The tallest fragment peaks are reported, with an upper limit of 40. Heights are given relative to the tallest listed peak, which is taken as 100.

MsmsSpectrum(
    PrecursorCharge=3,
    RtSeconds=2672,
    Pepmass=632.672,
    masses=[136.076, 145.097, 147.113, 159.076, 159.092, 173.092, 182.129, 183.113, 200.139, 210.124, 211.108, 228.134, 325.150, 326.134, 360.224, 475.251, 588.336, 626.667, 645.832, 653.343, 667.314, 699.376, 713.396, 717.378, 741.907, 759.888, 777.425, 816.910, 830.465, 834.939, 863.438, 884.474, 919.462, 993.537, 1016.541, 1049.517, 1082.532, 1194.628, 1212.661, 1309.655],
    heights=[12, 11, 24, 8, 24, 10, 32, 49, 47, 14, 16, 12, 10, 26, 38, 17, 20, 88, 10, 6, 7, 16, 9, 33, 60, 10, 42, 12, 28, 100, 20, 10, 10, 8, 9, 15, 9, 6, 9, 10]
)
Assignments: 147.11 y1 +K | 360.22 y4 +GGV | 475.25 y5 +D | 588.34 y6 +I | 717.38 y7 +E | 830.47 y8 +L | 1016.54 y9 +W | 1212.66 y11 +PV | 713.40 y13++ +GR | 741.91 y14++ +G | 777.43 y15++ +A | 834.94 y16++ +D | 884.47 y17++ +V | 228.13 b2 +QV | 210.12 b2-H2O | 211.11 b2-NH3 | 325.15 b3-H2O | 326.13 b3-NH3 | 667.31 b7-NH3 | 863.44 b9-NH3 | 1049.52 b10-NH3 | 645.83 b12-H2O++ | 759.89 b14-H2O++ | 816.91 b16-H2O++ | 200.14 a2 | 626.67 parent-H2O+++ | 159.09 imm(W)
Peptide call: QVDAGGRPVWLEIDGGVK, probability 0.99
Mods: none
Molecular formula: C84H134N24O26
Share of listed intensity explained: 79%
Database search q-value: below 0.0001
Organism: Cupriavidus necator
Neutral mass: 1894.994 Da

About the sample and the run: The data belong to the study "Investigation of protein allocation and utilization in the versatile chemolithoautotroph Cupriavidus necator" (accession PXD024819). Material from Cupriavidus necator H16 was analysed. Sample conditions: strain: H16 (DSM 428); genome: GCA_000009285.2; material: whole cells; setting: chemostat steady state; medium: minimal medium, ammonium limitation (fructose carbon source); dilution rate: 0.20 per hour. Protein digestion was performed with trypsin. MS instrument: Q Exactive HF | fragmentation: HCD.